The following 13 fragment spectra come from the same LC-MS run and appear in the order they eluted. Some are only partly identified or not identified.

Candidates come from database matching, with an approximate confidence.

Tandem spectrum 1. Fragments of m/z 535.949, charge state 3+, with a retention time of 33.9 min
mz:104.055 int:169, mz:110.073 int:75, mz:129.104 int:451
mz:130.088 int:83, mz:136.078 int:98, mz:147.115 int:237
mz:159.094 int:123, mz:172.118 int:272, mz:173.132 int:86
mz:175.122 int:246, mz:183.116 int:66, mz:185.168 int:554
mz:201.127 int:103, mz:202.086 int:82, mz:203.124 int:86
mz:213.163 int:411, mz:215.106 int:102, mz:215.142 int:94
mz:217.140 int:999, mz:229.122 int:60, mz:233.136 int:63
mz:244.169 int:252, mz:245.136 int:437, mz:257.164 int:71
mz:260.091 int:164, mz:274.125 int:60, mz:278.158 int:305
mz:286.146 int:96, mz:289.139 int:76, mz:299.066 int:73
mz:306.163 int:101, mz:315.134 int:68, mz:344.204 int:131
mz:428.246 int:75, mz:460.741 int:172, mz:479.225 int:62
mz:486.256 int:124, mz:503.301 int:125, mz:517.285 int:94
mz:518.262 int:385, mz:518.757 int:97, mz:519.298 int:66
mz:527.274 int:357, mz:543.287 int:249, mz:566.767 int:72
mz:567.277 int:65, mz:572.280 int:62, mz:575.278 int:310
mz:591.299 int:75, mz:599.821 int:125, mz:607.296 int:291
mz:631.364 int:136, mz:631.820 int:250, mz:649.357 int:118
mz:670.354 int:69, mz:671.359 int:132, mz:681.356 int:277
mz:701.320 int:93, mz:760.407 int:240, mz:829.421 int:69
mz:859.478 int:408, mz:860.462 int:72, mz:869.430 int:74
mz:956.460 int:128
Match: MIVLNN(deam)GQKPM(ox)STR
Estimated probability: 80%
Observed mass: 1604.825 Da
Assignments: 175.122 (y1), 607.296 (y5), 460.741 (y8++), 575.278 (y10++), 631.820 (y11++), 681.356 (y12++), 245.136 (b2), 344.204 (b3), 566.767 (y10-NH3++), 599.821 (y11-CH4SO++), 649.357 (y12-CH4SO++), 217.140 (a2), 104.055 (immonium M)

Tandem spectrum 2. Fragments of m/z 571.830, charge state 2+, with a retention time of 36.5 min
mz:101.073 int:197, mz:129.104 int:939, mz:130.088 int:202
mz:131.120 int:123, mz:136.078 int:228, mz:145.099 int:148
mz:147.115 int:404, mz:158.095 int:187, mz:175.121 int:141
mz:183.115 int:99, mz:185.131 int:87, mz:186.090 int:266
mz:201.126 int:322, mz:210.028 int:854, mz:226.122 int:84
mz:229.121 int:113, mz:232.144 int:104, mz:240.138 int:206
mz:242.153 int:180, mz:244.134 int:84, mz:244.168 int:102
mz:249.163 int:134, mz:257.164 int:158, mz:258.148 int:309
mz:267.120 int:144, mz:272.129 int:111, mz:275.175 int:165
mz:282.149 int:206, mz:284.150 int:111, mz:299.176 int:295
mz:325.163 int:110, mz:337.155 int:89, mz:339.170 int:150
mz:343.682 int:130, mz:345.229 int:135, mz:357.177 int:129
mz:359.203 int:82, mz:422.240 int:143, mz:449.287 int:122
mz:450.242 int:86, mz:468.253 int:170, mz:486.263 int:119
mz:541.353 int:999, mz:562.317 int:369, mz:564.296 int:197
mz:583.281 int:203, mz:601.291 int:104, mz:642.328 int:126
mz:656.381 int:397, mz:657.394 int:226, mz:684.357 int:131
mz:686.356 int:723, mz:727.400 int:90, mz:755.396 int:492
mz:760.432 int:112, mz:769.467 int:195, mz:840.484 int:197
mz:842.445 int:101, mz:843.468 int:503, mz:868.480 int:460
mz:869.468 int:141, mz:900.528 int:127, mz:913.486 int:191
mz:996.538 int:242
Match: EDKLDPVIGR isolated at M+1
Estimated probability: 90%
Observed mass: 1141.645 Da (M+1 peak)
Assignments: 175.121 (y1), 232.144 (y2), 345.229 (y3), 541.353 (y5), 656.381 (y6), 769.467 (y7), 449.287 (y8++), 486.263 (b4), 601.291 (b5), 158.095 (y1-NH3), 468.253 (b4-H2O), 583.281 (b5-H2O), 562.317 (precursor-H2O++)

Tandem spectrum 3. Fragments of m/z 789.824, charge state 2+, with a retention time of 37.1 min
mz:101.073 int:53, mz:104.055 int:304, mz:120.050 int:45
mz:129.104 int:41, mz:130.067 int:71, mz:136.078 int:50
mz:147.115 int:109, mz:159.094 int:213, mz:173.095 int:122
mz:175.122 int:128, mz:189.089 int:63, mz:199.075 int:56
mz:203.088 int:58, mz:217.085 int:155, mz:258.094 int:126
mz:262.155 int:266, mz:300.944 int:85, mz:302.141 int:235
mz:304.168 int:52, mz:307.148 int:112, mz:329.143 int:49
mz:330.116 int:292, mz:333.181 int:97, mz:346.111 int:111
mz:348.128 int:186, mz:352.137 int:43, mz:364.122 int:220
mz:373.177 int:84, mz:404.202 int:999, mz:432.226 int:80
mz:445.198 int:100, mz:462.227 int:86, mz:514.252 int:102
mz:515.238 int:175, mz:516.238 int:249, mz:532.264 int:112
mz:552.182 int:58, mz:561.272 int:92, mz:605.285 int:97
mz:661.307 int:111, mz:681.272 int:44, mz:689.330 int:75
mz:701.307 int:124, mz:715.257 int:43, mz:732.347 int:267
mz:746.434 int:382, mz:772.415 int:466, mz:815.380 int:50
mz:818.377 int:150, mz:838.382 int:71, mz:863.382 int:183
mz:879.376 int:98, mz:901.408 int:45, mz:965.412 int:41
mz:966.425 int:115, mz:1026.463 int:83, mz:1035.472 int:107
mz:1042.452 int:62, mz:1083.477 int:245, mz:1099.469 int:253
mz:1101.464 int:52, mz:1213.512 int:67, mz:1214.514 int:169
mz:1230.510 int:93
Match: DTM(ox)MGYMAEQPC(cam)K isolated at M+1
Estimated probability: 55%
Also possible: DTMM(ox)GYMAEQPC(cam)K isolated at M+1, probability 40%
Same sequence; the site is what is uncertain.
Protein match: UvrABC system protein A (uvrA, A0A2X0SCH9) | Location: 396-408 | Taxon: Brochothrix thermosphacta | Observed mass: 1577.633 Da (M+1 peak)
Assignments, taking the likeliest candidate: 147.115 (y1), 307.148 (y2), 404.202 (y3), 532.264 (y4), 661.307 (y5), 732.347 (y6), 863.382 (y7), 1026.463 (y8), 1083.477 (y9), 1214.514 (y10), 217.085 (b2), 364.122 (b3), 552.182 (b5), 715.257 (b6), 129.104 (y1-H2O), 514.252 (y4-H2O), 515.238 (y4-NH3), 199.075 (b2-H2O), 346.111 (b3-H2O), 189.089 (a2), 352.137 (int. MGY), 101.073 (immonium Q), 104.055 (immonium M), 136.078 (immonium Y), 516.238 (y4-NH3 13C)

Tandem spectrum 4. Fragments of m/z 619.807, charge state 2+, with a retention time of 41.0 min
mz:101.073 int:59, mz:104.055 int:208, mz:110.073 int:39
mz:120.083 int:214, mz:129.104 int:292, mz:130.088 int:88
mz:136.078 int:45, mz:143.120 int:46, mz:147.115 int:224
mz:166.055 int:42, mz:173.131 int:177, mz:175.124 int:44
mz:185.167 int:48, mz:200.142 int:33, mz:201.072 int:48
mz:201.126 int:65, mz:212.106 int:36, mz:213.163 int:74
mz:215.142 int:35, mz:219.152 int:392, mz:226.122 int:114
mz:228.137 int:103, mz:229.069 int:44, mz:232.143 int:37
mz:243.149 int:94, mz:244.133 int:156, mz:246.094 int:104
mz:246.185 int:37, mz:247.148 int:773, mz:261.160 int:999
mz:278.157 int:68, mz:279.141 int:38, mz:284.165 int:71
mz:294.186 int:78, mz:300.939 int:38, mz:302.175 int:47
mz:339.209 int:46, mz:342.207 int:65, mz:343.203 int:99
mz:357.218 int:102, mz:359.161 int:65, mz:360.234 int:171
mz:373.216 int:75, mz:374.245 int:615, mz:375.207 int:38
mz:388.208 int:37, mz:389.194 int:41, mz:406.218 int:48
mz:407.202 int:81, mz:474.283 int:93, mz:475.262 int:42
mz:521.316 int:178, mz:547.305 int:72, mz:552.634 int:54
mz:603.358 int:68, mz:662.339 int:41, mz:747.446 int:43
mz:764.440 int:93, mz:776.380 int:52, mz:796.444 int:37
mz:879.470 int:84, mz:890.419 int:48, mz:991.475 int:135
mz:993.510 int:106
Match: MNNN(deam)TQQLFK
Estimated probability: 75%
Observed mass: 1237.599 Da
Assignments: 147.115 (y1), 294.186 (y2), 764.440 (y6), 879.470 (y7), 993.510 (y8), 246.094 (b2), 129.104 (y1-H2O), 130.088 (y1-NH3), 229.069 (b2-NH3), 101.073 (immonium Q), 104.055 (immonium M), 120.083 (immonium F)

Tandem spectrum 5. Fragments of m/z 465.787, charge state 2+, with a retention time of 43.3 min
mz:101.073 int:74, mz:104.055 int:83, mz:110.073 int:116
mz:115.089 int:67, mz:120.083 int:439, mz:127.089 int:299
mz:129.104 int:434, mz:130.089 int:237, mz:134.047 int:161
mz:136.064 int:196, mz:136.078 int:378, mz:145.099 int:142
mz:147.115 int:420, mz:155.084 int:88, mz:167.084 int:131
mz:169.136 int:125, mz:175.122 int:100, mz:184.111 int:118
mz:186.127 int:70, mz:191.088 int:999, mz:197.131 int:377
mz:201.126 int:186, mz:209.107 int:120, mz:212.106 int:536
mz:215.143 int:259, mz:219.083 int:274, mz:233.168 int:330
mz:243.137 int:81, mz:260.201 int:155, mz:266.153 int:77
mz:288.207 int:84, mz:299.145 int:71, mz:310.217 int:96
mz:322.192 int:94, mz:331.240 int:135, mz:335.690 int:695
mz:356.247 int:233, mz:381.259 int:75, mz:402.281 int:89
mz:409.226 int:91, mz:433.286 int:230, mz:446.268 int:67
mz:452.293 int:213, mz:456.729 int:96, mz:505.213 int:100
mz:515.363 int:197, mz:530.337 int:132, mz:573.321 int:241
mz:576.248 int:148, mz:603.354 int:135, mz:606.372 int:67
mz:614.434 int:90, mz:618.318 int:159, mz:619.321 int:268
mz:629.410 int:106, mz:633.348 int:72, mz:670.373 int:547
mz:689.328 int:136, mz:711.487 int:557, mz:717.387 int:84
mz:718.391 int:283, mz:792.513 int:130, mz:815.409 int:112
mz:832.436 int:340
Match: M(ox)APVIAALK isolated at M+1
Estimated probability: 99%
Observed mass: 929.559 Da (M+1 peak)
Assignments: 147.115 (y1), 260.201 (y2), 331.240 (y3), 402.281 (y4), 515.363 (y5), 614.434 (y6), 711.487 (y7), 356.247 (y7++), 219.083 (b2), 670.373 (b7), 129.104 (y1-H2O), 130.089 (y1-NH3), 155.084 (b2-CH4SO), 606.372 (b7-CH4SO), 191.088 (a2), 433.286 (precursor-CH4SO++), 310.217 (int. PVI), 381.259 (int. APVI), 452.293 (int. PVIAA), 104.055 (immonium M)

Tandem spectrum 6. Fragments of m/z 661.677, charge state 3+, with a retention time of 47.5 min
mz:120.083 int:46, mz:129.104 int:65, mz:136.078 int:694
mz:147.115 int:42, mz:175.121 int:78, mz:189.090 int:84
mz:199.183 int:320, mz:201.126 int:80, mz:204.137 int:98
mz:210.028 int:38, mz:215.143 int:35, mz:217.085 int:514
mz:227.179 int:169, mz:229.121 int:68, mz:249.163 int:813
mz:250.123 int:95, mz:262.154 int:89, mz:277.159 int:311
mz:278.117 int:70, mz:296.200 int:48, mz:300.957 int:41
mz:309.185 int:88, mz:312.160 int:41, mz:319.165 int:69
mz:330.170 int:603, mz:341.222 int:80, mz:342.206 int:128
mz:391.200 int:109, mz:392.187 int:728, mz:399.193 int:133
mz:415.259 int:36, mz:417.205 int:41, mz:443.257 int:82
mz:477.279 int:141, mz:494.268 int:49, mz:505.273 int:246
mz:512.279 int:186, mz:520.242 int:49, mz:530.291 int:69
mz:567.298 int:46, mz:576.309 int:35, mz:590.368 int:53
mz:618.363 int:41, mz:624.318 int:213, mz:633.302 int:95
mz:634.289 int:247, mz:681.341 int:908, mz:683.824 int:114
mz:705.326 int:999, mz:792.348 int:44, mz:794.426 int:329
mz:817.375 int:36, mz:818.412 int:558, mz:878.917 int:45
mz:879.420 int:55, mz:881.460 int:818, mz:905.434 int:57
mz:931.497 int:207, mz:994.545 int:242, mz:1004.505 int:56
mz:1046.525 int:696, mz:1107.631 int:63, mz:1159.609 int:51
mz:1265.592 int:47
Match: LLNYITPDHVHVMMN(deam)GK
Estimated probability: 65%
Observed mass: 1982.009 Da
Assignments: 147.115 (y1), 204.137 (y2), 319.165 (y3), 817.375 (y7), 1265.592 (y11), 633.302 (y11++), 683.824 (y12++), 878.917 (y15++), 227.179 (b2), 341.222 (b3), 129.104 (y1-H2O), 199.183 (a2), 136.078 (immonium Y), 879.420 (y15++ 13C)

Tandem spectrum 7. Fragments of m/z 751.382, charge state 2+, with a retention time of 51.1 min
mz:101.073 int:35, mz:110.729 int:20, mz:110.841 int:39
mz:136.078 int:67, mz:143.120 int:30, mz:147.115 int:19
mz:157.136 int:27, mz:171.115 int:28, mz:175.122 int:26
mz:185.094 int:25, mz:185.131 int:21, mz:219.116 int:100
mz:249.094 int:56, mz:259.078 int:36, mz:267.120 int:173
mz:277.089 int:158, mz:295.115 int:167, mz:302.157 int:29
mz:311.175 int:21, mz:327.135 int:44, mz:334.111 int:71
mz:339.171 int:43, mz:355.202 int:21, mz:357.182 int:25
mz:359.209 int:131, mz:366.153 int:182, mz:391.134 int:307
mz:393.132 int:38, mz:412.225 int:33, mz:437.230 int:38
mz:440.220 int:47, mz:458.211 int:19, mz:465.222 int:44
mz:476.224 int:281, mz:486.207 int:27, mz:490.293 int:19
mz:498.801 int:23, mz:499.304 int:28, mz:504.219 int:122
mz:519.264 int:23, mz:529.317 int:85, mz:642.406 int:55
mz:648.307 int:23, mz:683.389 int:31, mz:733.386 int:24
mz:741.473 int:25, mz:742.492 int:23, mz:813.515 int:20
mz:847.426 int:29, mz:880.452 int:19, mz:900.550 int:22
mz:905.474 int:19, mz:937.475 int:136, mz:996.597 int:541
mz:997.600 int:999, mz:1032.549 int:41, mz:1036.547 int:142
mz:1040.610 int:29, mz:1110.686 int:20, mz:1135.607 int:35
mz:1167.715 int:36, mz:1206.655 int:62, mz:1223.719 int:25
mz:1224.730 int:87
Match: YMAVVGFNEETIK isolated at M+1
Estimated probability: 99%
Observed mass: 1500.749 Da (M+1 peak)
Assignments: 147.115 (y1), 490.293 (y4), 733.386 (y6), 880.452 (y7), 937.475 (y8), 1036.547 (y9), 1135.607 (y10), 1206.655 (y11), 295.115 (b2), 366.153 (b3), 465.222 (b4), 267.120 (a2), 437.230 (a4), 302.157 (int. MAV), 136.078 (immonium Y)

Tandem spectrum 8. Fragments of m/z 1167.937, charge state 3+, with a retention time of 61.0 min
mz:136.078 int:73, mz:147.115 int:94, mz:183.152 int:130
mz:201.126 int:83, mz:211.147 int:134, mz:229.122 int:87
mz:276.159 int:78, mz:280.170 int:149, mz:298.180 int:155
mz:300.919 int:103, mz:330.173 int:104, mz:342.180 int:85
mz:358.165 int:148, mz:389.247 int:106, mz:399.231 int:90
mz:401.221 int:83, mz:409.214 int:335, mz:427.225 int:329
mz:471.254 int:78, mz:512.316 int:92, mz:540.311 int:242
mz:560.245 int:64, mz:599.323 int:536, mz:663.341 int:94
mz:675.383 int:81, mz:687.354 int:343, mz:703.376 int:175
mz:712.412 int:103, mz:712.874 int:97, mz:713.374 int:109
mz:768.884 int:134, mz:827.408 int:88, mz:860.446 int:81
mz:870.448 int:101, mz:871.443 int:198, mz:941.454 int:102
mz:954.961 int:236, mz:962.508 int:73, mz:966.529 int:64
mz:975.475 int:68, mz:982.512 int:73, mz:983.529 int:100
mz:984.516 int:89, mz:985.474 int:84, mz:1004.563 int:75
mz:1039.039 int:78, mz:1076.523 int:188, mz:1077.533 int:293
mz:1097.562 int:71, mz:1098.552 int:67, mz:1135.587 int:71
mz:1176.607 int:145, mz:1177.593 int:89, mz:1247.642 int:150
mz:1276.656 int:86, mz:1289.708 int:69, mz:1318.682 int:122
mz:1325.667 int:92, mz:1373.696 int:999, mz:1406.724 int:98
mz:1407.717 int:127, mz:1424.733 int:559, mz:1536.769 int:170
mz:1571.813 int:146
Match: EVLDYHLLNNNVPLSELYPSLTDDEQVIEK isolated at M+2
Estimated probability: 90%
Protein match: Polyketide cyclase (CNY62_03600, A0A291BWF3) | Location: 7-36 | Taxon: Brochothrix thermosphacta | Observed mass: 3500.789 Da (M+2 peak)
Assignments: 147.115 (y1), 276.159 (y2), 389.247 (y3), 860.446 (y7), 975.475 (y8), 1076.523 (y9), 1276.656 (y11), 1373.696 (y12), 687.354 (y12++), 1536.769 (y13), 768.884 (y13++), 229.122 (b2), 870.448 (b7), 983.529 (b8), 1097.562 (b9), 1325.667 (b11), 663.341 (b11++), 1424.733 (b12), 712.874 (b12++), 982.512 (b17++), 1406.724 (b12-H2O), 1407.717 (b12-NH3), 201.126 (a2), 280.170 (int. PLS-H2O), 298.180 (int. PLS), 330.173 (int. LSE), 342.180 (int. LNN), 399.231 (int. PSLT), 427.225 (int. PLSE), 540.311 (int. PLSEL), 703.376 (int. PLSELY), 136.078 (immonium Y), 713.374 (b12++ 13C), 1077.533 (y9 13C)

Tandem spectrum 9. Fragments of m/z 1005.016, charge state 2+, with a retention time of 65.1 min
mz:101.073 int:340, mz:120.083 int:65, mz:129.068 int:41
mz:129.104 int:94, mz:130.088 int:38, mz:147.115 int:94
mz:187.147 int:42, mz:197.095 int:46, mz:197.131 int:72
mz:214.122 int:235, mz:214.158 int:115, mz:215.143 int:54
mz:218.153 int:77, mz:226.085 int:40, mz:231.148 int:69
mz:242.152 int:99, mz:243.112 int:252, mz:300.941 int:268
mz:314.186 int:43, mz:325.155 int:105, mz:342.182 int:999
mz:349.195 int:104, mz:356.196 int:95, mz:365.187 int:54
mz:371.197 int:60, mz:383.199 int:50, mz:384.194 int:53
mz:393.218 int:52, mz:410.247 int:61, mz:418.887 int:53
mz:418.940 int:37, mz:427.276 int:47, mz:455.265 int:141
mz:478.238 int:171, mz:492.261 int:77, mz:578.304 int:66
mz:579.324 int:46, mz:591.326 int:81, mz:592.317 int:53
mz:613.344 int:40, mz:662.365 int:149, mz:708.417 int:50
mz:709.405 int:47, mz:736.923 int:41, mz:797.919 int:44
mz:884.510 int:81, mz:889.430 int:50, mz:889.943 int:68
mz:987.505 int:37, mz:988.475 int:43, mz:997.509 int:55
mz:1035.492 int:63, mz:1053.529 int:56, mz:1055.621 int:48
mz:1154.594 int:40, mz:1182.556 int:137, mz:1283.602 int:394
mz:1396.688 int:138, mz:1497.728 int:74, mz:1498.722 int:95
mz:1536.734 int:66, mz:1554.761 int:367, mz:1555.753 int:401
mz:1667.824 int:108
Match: VNQIGTLTET(fo)FDAIEMAK
Estimated probability: 85%
Observed mass: 2008.017 Da
Assignments: 147.115 (y1), 218.153 (y2), 349.195 (y3), 478.238 (y4), 591.326 (y5), 662.365 (y6), 1182.556 (y10), 1283.602 (y11), 1396.688 (y12), 1497.728 (y13), 1554.761 (y14), 214.122 (b2), 342.182 (b3), 455.265 (b4), 613.344 (b6), 129.104 (y1-H2O), 130.088 (y1-NH3), 1035.492 (y9-H2O), 1536.734 (y14-H2O), 889.943 (y16-NH3++), 197.095 (b2-NH3), 325.155 (b3-NH3), 708.417 (b7-H2O), 709.405 (b7-NH3), 314.186 (a3), 427.276 (a4), 187.147 (int. TL-CO), 197.131 (int. TL-H2O), 214.158 (int. QI-CO), 215.143 (int. TL), 242.152 (int. QI), 243.112 (int. NQ), 356.196 (int. NQI), 101.073 (immonium Q), 120.083 (immonium F), 1498.722 (y13 13C), 1555.753 (y14 13C)

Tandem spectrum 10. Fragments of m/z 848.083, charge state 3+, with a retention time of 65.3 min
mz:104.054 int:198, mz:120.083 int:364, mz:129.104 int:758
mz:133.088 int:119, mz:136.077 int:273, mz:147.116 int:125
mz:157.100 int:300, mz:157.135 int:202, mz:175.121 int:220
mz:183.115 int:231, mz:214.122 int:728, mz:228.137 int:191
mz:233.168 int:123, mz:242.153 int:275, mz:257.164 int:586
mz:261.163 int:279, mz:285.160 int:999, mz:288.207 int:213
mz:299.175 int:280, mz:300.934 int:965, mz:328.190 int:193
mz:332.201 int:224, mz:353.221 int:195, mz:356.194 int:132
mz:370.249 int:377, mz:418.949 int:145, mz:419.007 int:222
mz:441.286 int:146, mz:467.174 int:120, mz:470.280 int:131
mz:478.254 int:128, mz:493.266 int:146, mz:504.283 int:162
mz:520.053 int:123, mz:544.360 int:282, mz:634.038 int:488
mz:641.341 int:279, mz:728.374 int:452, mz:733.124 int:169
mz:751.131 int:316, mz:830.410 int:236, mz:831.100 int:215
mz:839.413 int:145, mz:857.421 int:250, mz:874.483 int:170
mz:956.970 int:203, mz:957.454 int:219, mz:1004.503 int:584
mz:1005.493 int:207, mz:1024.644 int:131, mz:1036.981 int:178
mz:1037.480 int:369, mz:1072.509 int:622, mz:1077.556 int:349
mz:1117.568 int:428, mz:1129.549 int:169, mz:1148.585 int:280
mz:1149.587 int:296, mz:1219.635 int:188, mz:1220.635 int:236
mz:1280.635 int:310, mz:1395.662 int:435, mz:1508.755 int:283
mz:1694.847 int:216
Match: GVGAIAC(cam)SMWLDYLFESHSELR isolated at M+1
Estimated probability: 99%
Observed mass: 2541.227 Da (M+1 peak)
Assignments: 175.121 (y1), 288.207 (y2), 504.283 (y4), 641.341 (y5), 728.374 (y6), 857.421 (y7), 1004.503 (y8), 1117.568 (y9), 1280.635 (y10), 1395.662 (y11), 1508.755 (y12), 1694.847 (y13), 956.970 (y15++), 1036.981 (y16++), 1072.509 (y17++), 157.100 (b2), 214.122 (b3), 285.160 (b4), 839.413 (y7-H2O), 129.104 (a2), 257.164 (a4), 228.137 (int. VGA), 242.153 (int. GAI), 104.054 (immonium M), 120.083 (immonium F), 136.077 (immonium Y), 1037.480 (y16++ 13C)

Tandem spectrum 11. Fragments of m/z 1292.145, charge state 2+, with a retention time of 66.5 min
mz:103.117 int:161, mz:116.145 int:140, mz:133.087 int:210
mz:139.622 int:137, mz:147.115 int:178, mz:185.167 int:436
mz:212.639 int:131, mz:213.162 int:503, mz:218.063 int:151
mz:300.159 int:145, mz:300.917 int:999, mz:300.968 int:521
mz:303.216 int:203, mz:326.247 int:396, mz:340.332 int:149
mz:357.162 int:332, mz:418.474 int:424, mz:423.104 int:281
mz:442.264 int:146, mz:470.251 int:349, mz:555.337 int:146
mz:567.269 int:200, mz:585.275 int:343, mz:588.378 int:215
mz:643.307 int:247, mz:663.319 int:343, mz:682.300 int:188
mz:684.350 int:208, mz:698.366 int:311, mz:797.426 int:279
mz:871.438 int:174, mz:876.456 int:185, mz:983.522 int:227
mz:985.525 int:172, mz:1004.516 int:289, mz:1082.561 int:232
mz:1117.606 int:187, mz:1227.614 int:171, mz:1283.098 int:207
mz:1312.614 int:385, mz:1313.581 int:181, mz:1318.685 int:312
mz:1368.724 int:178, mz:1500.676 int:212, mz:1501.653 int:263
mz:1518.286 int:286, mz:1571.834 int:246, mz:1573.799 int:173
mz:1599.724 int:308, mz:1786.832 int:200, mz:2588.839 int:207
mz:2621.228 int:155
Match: LPGMALDVWVSTPSFADIC(cam)LM(ox)DK isolated at M+1
Estimated probability: 90%
Protein match: D-alanine--D-alanyl carrier protein ligase (dltA, A0A1D2LZF9) | Location: 232-254 | Taxon: Brochothrix thermosphacta | Observed mass: 2582.275 Da (M+1 peak)
Assignments: 147.115 (y1), 682.300 (y5), 1312.614 (y11), 1500.676 (y13), 1599.724 (y14), 470.251 (b5), 698.366 (b7), 797.426 (b8), 983.522 (b9), 1082.561 (b10), 1283.098 (precursor-NH3++)

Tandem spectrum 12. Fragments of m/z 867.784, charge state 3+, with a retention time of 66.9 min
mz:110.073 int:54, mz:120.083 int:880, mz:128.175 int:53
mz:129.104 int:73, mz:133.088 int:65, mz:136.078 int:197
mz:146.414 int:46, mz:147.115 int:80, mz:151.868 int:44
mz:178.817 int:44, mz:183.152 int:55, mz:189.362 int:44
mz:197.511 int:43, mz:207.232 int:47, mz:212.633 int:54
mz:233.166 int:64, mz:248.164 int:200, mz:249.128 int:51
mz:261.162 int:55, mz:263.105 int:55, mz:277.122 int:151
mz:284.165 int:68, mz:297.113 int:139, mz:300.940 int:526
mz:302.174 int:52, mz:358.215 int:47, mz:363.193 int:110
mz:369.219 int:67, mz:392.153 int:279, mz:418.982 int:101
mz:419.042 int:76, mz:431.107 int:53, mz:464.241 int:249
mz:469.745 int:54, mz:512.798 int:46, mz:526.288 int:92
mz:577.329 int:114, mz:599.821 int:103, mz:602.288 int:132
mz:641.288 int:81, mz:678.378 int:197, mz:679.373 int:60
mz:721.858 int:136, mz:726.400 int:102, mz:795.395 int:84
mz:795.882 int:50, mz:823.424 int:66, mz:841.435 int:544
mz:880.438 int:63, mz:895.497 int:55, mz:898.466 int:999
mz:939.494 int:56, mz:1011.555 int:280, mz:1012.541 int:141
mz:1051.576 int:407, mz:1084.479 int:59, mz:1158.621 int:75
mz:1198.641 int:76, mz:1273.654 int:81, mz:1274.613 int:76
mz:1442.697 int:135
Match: GVTIHFADPLFEDFIGYTITDTK isolated at M+1
Estimated probability: 99%
Protein match: DUF2283 domain-containing protein (BTBSAS_180045, A0A1D2KW57) | Location: 96-118 | Taxon: Brochothrix thermosphacta | Observed mass: 2600.330 Da (M+1 peak)
Assignments: 147.115 (y1), 248.164 (y2), 363.193 (y3), 464.241 (y4), 577.329 (y5), 678.378 (y6), 898.466 (y8), 1011.555 (y9), 1158.621 (y10), 1273.654 (y11), 726.400 (b7), 841.435 (b8), 469.745 (b9++), 1051.576 (b10), 526.288 (b10++), 1198.641 (b11), 599.821 (b11++), 1442.697 (b13), 721.858 (b13++), 795.395 (b14++), 880.438 (b16++), 823.424 (b8-H2O), 129.104 (a2), 233.166 (int. LF-CO), 249.128 (int. FE-CO), 261.162 (int. LF), 263.105 (int. DF), 277.122 (int. FE), 358.215 (int. PLF), 392.153 (int. FED), 602.288 (int. PLFED), 110.073 (immonium H), 120.083 (immonium F), 136.078 (immonium Y)

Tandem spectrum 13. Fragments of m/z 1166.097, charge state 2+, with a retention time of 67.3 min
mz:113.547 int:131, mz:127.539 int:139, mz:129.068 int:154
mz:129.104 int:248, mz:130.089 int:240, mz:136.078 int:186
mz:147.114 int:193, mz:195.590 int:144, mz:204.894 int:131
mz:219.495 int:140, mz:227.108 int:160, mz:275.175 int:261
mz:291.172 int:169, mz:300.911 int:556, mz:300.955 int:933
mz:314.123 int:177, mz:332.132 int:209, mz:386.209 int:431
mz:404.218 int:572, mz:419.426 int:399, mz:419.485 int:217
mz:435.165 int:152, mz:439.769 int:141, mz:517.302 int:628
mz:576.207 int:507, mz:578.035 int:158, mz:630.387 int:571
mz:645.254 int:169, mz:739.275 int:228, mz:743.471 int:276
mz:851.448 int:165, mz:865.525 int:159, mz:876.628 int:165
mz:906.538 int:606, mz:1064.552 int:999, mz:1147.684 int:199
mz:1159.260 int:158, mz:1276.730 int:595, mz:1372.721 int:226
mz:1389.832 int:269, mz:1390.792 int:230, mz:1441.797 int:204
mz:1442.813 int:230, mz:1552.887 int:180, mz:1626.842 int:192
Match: TTPSM(ox)EDYIEQIYLLIEQK isolated at M+1
Estimated probability: 98%
Protein match: Manganese transport regulator (mntR, A0A1D2LA14) | Location: 2-20 | Taxon: Brochothrix thermosphacta | Observed mass: 2330.179 Da (M+1 peak)
Assignments: 147.114 (y1), 275.175 (y2), 404.218 (y3), 517.302 (y4), 630.387 (y5), 743.471 (y6), 906.538 (y7), 1147.684 (y9), 1276.730 (y10), 1389.832 (y11), 1552.887 (y12), 1064.552 (y17++), 129.104 (y1-H2O), 130.089 (y1-NH3), 386.209 (y3-H2O), 645.254 (b6-H2O), 332.132 (int. PSM(ox)), 576.207 (int. PSM(ox)ED), 136.078 (immonium Y)

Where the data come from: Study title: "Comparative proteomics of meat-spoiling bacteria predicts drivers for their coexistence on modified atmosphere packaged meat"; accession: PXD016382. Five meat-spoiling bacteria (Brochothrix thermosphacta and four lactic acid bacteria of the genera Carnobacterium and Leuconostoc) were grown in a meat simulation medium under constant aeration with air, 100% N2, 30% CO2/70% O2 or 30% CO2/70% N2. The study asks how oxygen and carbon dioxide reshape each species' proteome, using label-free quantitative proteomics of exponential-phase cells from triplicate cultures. Sample details: material: bacterial cells; medium: meat simulation medium; time: exponential growth phase. The proteins had been digested by trypsin. Which instrument and fragmentation? Q Exactive HF-X and HCD.